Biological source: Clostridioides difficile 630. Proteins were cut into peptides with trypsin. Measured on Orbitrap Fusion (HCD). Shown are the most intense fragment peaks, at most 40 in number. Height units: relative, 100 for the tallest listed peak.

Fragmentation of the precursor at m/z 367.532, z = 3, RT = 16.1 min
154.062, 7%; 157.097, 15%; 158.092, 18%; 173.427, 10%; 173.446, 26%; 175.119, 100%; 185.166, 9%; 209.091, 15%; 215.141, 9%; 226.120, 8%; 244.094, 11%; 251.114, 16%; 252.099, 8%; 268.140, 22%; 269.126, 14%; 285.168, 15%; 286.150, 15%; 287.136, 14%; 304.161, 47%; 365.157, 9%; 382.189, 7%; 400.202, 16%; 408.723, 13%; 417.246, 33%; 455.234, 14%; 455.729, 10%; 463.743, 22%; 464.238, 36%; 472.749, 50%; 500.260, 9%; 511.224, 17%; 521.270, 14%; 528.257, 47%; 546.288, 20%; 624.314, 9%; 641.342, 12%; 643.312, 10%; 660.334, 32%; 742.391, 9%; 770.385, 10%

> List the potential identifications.
GVQRNEIER - 99%

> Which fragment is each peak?
175.119 [y1]; 304.161 [y2]; 417.246 [y3]; 546.288 [y4]; 660.334 [y5]; 408.723 [y6^2]; 472.749 [y7^2]; 157.097 [b2]; 463.743 [b8^2]; 158.092 [y1-17]; 286.150 [y2-18]; 287.136 [y2-17]; 400.202 [y6-17^2]; 464.238 [y7-17^2]; 244.094 [internal NE]; 285.168 [internal QR]

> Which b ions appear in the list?
b2 and b8.

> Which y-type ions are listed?
y1, y2, y3, y4, y5, y6 and y7.

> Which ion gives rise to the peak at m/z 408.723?
m/z 408.723 is assigned as y6^2, that is, the last 6 residues (RNEIER), charge 2+.

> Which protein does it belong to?
Elongation factor Tu (tuf1, Q18CE4), residues 284 to 292.